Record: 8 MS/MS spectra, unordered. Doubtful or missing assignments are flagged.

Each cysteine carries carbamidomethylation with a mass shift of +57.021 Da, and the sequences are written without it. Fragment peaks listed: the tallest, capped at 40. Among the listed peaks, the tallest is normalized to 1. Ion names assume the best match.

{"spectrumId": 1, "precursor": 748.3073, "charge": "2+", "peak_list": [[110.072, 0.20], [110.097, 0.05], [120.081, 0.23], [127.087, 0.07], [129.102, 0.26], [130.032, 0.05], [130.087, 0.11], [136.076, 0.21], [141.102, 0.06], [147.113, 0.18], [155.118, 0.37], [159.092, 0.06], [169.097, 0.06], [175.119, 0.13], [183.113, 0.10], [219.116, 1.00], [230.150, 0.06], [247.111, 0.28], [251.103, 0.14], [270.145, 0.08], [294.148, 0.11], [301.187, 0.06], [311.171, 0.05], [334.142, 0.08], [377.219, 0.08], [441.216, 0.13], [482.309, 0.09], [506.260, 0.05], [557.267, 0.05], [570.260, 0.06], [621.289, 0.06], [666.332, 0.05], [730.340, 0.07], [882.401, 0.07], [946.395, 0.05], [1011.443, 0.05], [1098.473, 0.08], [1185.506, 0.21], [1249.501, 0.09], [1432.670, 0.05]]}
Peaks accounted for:
mz,ion
147.113,y1 +K
294.148,y2 +M(ox)
441.216,y3 +F
570.260,y4 +E
946.395,y7 +NFD
1249.501,y10 +SSE
247.111,b2 +M(ox)V
334.142,b3 +S
129.102,y1-H2O
130.087,y1-NH3
230.150,y2-CH4SO
377.219,y3-CH4SO
506.260,y4-CH4SO
621.289,y5-CH4SO
882.401,y7-CH4SO
1011.443,y8-CH4SO
1098.473,y9-CH4SO
1185.506,y10-CH4SO
183.113,b2-CH4SO
270.145,b3-CH4SO
219.116,a2
120.081,immonium F
Possible peptides: {"M(ox)VSSENFDEFM(ox)K": 0.99}
Chemical formula: C63H94N14O24S2
Protein: Fatty acid-binding protein, muscle (LOC118274906, A0A9R0DTL1)

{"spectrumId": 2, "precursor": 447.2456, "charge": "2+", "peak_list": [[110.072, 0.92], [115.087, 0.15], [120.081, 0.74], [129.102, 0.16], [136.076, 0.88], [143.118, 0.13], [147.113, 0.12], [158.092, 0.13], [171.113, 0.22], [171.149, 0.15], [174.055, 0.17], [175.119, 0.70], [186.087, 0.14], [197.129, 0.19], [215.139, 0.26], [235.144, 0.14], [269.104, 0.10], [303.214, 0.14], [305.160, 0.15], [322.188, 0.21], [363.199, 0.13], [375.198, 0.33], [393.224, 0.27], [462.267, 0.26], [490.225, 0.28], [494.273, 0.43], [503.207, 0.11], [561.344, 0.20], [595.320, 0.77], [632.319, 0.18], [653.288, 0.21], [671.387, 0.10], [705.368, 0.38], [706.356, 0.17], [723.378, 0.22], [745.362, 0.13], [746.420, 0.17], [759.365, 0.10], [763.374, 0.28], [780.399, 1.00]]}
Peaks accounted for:
mz,ion
175.119,y1 +R
322.188,y2 +F
393.224,y3 +A
494.273,y4 +T
595.320,y5 +T
723.378,y6 +Q
780.399,y7 +G
171.113,b2 +LG
158.092,y1-NH3
305.160,y2-NH3
705.368,y6-H2O
706.356,y6-NH3
763.374,y7-NH3
143.118,a2
186.087,internal GQ
120.081,immonium F
Possible peptides: {"LGQTTAFR": 0.99}
Chemical formula: C39H64N12O12
Protein: Mitochondrial import inner membrane translocase subunit TIM44 (SFRICE_008036, A0A2H1VKH2)

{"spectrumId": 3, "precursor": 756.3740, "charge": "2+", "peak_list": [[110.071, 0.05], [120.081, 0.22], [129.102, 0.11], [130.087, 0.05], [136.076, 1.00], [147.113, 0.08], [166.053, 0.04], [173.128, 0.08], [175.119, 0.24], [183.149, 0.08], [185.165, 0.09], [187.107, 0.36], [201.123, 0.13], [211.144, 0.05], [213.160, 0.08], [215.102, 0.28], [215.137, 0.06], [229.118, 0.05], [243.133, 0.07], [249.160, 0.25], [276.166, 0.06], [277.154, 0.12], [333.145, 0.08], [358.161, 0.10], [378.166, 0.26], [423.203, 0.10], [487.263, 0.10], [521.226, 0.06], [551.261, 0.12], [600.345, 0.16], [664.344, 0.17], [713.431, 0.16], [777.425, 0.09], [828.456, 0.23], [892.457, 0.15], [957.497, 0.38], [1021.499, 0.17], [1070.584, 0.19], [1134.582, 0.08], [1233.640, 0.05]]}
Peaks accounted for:
mz,ion
175.119,y1 +R
276.166,y2 +T
423.203,y3 +M(ox)
551.261,y4 +Q
664.344,y5 +L
777.425,y6 +I
892.457,y7 +D
1021.499,y8 +E
1134.582,y9 +L
215.102,b2 +DV
378.166,b3 +Y
487.263,y4-CH4SO
600.345,y5-CH4SO
713.431,y6-CH4SO
828.456,y7-CH4SO
957.497,y8-CH4SO
1070.584,y9-CH4SO
1233.640,y10-CH4SO
187.107,a2
201.123,internal DI-CO
215.137,internal LE-CO
229.118,internal DI
243.133,internal LE
249.160,internal YL-CO
277.154,internal YL
358.161,internal LED
521.226,internal YLED
136.076,immonium Y
Possible peptides: {"DVYLEDILQM(ox)TR": 0.99}
Chemical formula: C65H106N16O23S

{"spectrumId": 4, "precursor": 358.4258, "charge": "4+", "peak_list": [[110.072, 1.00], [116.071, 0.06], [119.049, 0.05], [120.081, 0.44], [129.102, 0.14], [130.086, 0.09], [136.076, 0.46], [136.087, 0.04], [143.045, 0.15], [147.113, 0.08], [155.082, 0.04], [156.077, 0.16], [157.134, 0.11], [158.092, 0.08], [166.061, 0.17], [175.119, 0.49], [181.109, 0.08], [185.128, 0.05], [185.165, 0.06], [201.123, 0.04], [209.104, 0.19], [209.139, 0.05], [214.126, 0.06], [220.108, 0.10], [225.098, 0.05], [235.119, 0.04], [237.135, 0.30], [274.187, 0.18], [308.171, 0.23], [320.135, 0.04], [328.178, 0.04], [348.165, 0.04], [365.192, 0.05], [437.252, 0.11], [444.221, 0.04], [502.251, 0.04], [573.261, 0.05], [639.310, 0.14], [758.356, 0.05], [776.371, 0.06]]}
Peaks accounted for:
mz,ion
175.119,y1 +R
274.187,y2 +V
437.252,y3 +Y
639.310,y5 +SD
776.371,y6 +H
237.135,b2 +VH
308.171,b3 +A
158.092,y1-NH3
758.356,y6-H2O
209.139,a2
181.109,internal HA-CO
209.104,internal HA
225.098,internal HS
110.072,immonium H
120.081,immonium F
136.076,immonium Y
Possible peptides: {"VHAFEAHSDYVR": 0.99}
Chemical formula: C64H91N19O19

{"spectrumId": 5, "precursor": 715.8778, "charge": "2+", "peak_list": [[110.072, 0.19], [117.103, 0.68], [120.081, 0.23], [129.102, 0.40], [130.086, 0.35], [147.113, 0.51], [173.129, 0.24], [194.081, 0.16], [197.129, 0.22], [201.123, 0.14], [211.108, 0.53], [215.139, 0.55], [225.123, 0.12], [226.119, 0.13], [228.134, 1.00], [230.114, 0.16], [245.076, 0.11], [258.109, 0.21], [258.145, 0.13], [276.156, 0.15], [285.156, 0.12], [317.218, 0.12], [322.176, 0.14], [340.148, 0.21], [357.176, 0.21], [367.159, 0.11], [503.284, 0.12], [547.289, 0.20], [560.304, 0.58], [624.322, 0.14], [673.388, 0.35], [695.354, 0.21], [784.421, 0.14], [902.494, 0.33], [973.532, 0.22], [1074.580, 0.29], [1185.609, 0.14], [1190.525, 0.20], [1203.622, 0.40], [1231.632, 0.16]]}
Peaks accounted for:
mz,ion
147.113,y1 +K
276.156,y2 +E
503.284,y4 +NL
560.304,y5 +G
673.388,y6 +I
902.494,y8 +TQ
973.532,y9 +A
1074.580,y10 +T
1203.622,y11 +E
228.134,b2 +VQ
357.176,b3 +E
129.102,y1-H2O
130.086,y1-NH3
258.145,y2-H2O
784.421,y7-NH3
1185.609,y11-H2O
211.108,b2-NH3
340.148,b3-NH3
230.114,internal TQ
258.109,internal QE
285.156,internal IGN
Possible peptides: {"VQETATQIGNLEK": 0.99}
Chemical formula: C60H103N17O23
Protein: Laminin subunit gamma-1 (LOC118261874, A0A9R0CTG2)

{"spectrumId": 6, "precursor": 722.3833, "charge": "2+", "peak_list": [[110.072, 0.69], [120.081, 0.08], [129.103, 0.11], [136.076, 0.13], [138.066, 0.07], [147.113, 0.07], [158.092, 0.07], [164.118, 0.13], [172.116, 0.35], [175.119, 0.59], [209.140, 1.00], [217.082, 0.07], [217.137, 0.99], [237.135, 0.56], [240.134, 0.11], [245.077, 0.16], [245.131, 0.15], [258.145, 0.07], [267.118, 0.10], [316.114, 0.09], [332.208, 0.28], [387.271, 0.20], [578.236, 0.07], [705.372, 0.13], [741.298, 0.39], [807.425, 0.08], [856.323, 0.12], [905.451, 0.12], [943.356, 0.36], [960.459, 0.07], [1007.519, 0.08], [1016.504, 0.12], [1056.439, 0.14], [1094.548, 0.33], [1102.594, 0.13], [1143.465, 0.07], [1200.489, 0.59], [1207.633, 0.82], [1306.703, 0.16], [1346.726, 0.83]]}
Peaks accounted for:
mz,ion
175.119,y1 +R
1007.519,y8
1094.548,y9 +S
1207.633,y10 +I
1306.703,y11 +V
237.135,b2 +HV
158.092,y1-NH3
332.208,b3-H2O
209.140,a2
110.072,immonium H
136.076,immonium Y
Possible peptides: {"HVISAEEYNLIR": 0.99}
Chemical formula: C64H102N18O20

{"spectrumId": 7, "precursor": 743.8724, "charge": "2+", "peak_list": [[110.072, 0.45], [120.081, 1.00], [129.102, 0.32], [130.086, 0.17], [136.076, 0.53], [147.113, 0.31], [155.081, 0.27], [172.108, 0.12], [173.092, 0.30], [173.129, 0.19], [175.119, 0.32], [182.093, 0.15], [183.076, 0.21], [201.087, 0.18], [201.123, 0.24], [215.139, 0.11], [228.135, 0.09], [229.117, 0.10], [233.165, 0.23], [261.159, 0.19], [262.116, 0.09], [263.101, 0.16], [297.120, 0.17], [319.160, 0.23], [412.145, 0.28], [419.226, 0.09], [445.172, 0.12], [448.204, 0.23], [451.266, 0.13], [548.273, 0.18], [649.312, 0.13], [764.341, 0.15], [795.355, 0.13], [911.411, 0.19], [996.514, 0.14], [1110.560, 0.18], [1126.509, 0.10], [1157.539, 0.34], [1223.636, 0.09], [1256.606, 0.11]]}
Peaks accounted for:
mz,ion
175.119,y1 +R
451.266,y3 +IY
548.273,y4-H2O
996.514,y8-CH4SO
1110.560,y9-CH4SO
1157.539,y9-NH3
1223.636,y10-CH4SO
182.093,b2-H2O
183.076,b2-NH3
172.108,a2
120.081,immonium F
136.076,immonium Y
Possible peptides: {"QALNSFM(ox)LDIYR": 0.60}

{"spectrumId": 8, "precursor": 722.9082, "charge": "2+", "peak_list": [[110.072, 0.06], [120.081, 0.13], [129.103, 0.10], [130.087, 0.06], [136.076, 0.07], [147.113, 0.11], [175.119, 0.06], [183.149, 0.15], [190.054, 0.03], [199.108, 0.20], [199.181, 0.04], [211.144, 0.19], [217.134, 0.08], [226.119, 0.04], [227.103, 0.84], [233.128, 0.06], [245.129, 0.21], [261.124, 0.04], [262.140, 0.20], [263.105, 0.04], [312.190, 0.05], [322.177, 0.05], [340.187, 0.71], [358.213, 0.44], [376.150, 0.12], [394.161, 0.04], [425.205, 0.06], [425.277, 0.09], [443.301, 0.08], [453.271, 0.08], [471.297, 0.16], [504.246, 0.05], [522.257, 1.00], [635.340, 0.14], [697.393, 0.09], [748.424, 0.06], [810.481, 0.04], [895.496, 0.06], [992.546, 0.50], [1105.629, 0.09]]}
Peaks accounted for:
mz,ion
147.113,y1 +K
262.140,y2 +D
425.205,y3 +Y
522.257,y4 +P
635.340,y5 +I
748.424,y6 +I
895.496,y7 +F
992.546,y8 +P
1105.629,y9 +L
211.144,b2 +IP
340.187,b3 +E
453.271,b4 +L
697.393,b6 +PF
810.481,b7 +I
129.103,y1-H2O
130.087,y1-NH3
504.246,y4-H2O
322.177,b3-H2O
183.149,a2
312.190,a3
425.277,a4
199.108,internal PE-CO
217.134,internal PF-CO
227.103,internal PE
233.128,internal PY-CO
245.129,internal PF
261.124,internal PY
358.213,internal LPF
376.150,internal PYD
471.297,internal LPFI
120.081,immonium F
136.076,immonium Y
Possible peptides: {"IPELPFIIPYDK": 0.99}
Chemical formula: C72H109N13O18

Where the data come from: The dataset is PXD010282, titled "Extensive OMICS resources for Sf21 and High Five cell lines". Species listed for the study: Spodoptera frugiperda and Trichoplusia ni. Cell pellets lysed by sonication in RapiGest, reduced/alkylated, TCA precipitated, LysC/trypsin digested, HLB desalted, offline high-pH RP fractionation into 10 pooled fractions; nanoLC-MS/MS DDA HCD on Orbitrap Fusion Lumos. Cleavage enzyme: trypsin. Note that fragments of known charge are reported as if singly charged.